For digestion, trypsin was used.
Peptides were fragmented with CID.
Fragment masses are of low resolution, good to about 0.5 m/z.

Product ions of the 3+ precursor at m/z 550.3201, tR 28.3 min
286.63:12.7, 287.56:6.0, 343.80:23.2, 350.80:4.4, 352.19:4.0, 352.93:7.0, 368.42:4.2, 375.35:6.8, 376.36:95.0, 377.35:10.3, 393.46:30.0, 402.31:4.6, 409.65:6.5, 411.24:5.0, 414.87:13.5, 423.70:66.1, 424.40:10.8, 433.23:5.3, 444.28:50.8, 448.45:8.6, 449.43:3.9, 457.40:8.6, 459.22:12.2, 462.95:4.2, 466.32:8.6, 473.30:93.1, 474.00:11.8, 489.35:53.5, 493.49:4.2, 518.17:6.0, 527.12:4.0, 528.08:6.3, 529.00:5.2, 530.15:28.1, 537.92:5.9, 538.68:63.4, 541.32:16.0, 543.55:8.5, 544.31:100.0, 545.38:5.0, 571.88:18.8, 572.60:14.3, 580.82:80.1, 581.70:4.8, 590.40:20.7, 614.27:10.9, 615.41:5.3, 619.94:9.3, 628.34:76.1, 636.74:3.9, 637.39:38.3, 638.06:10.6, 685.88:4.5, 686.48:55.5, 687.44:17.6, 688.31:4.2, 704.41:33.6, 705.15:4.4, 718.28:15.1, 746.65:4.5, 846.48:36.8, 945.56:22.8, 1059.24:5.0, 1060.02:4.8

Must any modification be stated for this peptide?
Yes, it is modified: a TMT 6/10/11-plex tag on the N-terminus and a TMT 6/10/11-plex tag on K10.

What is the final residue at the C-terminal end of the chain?
K = lysine.

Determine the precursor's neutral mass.
Computed: 1647.938 Da. Method: (m/z − 1.00728) × 3.

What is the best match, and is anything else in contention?
(+229.16)-MQTQQVNTLK(+229.16)
Conf.: confident, 99%

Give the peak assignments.
y1 at 376.36, y4 at 704.41, y4 2+ at 352.93, y5 2+ at 402.31, y6 2+ at 466.32, b4 at 718.28, b5 at 846.48, b5 2+ at 423.70, b6 at 945.56, b6 2+ at 473.30, b9 2+ at 637.39, y4-H2O at 686.48, y6-H2O 2+ at 457.40, b5-H2O 2+ at 414.87, b9-H2O 2+ at 628.34, y2 or b2 at 489.35, b7 2+ or y7 2+ at 530.15, b8-H2O 2+ or y8-H2O 2+ at 571.88, b8 2+ or y8 2+ at 580.82, y3 or b3 at 590.40, p-H2O 3+ at 544.31, y1 M+1 at 377.35

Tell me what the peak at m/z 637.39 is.
That peak, m/z 637.39, is b9 2+: the first 9 residues (MQTQQVNTL), charge 2+.

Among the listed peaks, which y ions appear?
y1, y4, y5 and y6.

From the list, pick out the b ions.
b4, b5, b6 and b9.